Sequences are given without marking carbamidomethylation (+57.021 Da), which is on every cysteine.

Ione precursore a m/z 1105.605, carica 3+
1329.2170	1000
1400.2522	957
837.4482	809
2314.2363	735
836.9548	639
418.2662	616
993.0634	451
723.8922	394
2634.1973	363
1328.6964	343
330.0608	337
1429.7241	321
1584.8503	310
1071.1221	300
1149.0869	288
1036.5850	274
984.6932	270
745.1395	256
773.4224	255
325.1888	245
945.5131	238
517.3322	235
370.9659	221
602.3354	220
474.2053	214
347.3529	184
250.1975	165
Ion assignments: y4 (418.2662), y5 +V (517.3322), b10 2+ (602.3354), b14 2+ (836.9548), b17 2+ +LAQ (993.0634), b20 +LSE (2314.2363), b23 2+ +VQD (1328.6964), b29 2+ (1584.8503)
Matches:
* VRGYRIELSEIEVQLAQLSEVQDAAVTAVK	good, 90%
Molecular formula: C145H244N40O48
Monoisotopic mass: 3313.7882 Da
Share of listed intensity explained: 33%
Bond coverage: 8 of 29
Measured neutral mass: 3313.793 Da

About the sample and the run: Proteomics-type runs of Bacillus samples. The sample: organism: Bacillus sp. Digested with trypsin.